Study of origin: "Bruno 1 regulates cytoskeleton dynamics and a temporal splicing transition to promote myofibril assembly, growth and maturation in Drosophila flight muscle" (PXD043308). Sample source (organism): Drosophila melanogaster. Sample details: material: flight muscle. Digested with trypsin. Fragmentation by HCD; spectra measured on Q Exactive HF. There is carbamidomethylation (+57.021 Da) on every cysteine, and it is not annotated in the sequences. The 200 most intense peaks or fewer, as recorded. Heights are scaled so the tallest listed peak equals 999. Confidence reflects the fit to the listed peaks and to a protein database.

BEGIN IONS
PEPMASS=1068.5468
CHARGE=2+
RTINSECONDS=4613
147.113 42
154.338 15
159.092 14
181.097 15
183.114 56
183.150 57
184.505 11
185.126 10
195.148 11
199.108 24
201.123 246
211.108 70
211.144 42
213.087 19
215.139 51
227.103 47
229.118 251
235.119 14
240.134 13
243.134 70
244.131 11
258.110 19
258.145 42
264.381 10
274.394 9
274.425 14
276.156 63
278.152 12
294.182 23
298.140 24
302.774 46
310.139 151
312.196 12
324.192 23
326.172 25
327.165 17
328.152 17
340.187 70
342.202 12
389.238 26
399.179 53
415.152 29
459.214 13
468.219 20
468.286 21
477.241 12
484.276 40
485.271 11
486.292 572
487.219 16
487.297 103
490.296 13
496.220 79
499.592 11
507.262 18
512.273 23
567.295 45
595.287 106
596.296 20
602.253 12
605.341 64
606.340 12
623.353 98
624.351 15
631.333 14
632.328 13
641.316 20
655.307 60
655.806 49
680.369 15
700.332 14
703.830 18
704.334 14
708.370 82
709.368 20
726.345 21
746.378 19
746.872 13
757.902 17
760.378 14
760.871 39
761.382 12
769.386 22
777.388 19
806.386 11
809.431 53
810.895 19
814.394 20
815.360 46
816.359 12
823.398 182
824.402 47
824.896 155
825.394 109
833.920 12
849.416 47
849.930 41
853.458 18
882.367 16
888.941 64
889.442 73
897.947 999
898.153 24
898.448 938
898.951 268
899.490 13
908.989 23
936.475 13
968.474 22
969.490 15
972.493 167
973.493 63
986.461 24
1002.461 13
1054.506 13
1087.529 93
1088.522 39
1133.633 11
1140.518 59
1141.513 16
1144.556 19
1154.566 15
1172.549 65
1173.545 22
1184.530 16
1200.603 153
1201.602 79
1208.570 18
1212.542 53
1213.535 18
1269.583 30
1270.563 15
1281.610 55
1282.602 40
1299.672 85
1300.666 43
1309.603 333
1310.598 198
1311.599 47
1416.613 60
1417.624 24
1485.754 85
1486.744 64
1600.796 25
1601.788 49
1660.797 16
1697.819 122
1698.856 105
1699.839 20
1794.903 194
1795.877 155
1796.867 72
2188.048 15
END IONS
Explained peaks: {"147.113": "y1 +K", "276.156": "y2 +E", "389.238": "y3 +L", "486.292": "y4 +P", "623.353": "y5 +H", "809.431": "y6 +W", "972.493": "y7 +Y", "1087.529": "y8 +D", "1200.603": "y9 +L", "1299.672": "y10 +V", "1485.754": "y11 +W", "1600.796": "y12 +D", "1697.819": "y13 +P", "849.416": "y13^2", "1794.903": "y14 +P", "897.947": "y14^2", "229.118": "b2 +EV", "342.202": "b3 +I", "936.475": "b8", "258.145": "y2-18", "468.286": "y4-18", "605.341": "y5-18", "888.941": "y14-18^2", "211.108": "b2-18", "324.192": "b3-18", "201.123": "a2", "183.150": "internal-IP-28", "211.144": "internal-IP", "213.087": "internal-PD", "215.139": "internal-LE-28", "235.119": "internal-HP", "243.134": "internal-LE", "310.139": "internal-PPD", "340.187": "internal-PLE", "496.220": "internal-PPDW", "595.287": "internal-PPDWV", "708.370": "internal-PPDWVL", "726.345": "internal-PDWVLD", "159.092": "imm(W)", "487.297": "y4+i", "596.296": "internal-PPDWV+i", "606.340": "y5-18+i", "624.351": "y5+i", "709.368": "internal-PPDWVL+i", "889.442": "y14-18^2+i", "898.448": "y14^2+i", "898.951": "y14^2+2i", "973.493": "y7+i", "1088.522": "y8+i", "1201.602": "y9+i", "1300.666": "y10+i", "1486.744": "y11+i"}
Possible identities:
1. EVIPPDWVLDYWHPLEK - 99%
Modifications: none
Chemical formula: C104H146N22O27
Intensity explained: 64%
Bond coverage: 15 of 16
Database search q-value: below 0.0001
Protein match: NADH dehydrogenase [ubiquinone] 1 beta subcomplex subunit 9 (ND-B22, Q9VJZ4)
Position in protein: 92-108
Protein's organism: Drosophila melanogaster
Measured neutral mass: 2135.079 Da
Stretches of unproven order: E1-V2